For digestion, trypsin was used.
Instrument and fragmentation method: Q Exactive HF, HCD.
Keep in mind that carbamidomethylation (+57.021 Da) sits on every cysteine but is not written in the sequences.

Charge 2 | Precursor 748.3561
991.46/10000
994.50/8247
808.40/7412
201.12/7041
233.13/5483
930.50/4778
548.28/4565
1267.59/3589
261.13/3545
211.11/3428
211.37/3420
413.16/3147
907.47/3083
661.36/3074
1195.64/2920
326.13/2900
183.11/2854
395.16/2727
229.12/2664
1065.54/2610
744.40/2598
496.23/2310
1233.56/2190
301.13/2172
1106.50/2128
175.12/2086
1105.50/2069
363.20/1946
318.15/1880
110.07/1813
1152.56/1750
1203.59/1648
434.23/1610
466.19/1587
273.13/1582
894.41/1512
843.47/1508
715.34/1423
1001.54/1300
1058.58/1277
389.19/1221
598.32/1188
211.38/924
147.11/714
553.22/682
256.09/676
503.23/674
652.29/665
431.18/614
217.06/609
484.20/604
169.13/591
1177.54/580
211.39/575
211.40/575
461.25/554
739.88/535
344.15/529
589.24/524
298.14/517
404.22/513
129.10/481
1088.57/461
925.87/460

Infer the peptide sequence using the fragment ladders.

At charge 2+, a precursor m/z of 748.3561 gives a neutral mass of 1494.698 Da.

Start at 19.018 (water plus a proton) and follow the y series from the C-terminus:
y1 175.12: +156.10 = R
y3 363.20: +188.08 = a gap consistent with G + M, or S + T
y4 434.23: +71.03 = A
y5 548.28: +114.05 = N
y6 661.36: +113.08 = L/I
y7 808.40: +147.04 = M(+15.99)
y8 907.47: +99.07 = V
y9 994.50: +87.03 = S
y10 1065.54: +71.04 = A
y11 1152.56: +87.02 = S
y12 1267.59: +115.03 = D
The last y ion falls 228.11 short of MH+, which corresponds to a gap consistent with D + L/I, or E + V

b ladder, starting at 1.007 for a proton, read from the N-terminus:
b2 229.12: +228.11 = a gap consistent with D + L/I, or E + V, or M + P
b3 344.15: +115.03 = D
b4 431.18: +87.03 = S
b6 589.24: +158.06 = a gap consistent with A + S, or G + T

Combined: <228.11>DSASVM[Oxidation]LNA<188.08>R. These steps give only the mass of each gap. Mass does not tell L from I, so L stands for either.

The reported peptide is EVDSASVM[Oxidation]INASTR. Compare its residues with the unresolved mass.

228.11: EV, 228.111 by calculation
188.08: ST, 188.080 by calculation
The peptide's calculated mass is 1494.698 Da.

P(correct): 0.99
Fragment assignments: 994.50 -> y9, 808.40 -> y7, 201.12 -> a2, 233.13 -> M[Oxidation]I-CO internal, 930.50 -> y9-CH4SO, 548.28 -> y5, 1267.59 -> y12, 261.13 -> M[Oxidation]I internal, 211.11 -> b2-H2O, 413.16 -> b4-H2O, 907.47 -> y8, 661.36 -> y6, 326.13 -> b3-H2O, 229.12 -> b2, 1065.54 -> y10, 744.40 -> y7-CH4SO, 175.12 -> y1, 363.20 -> y3, 1152.56 -> y11, 1203.59 -> y12-CH4SO, 434.23 -> y4, 843.47 -> y8-CH4SO, 1001.54 -> y10-CH4SO, 431.18 -> b4, 484.20 -> b5-H2O, 344.15 -> b3, 589.24 -> b6, 1088.57 -> y11-CH4SO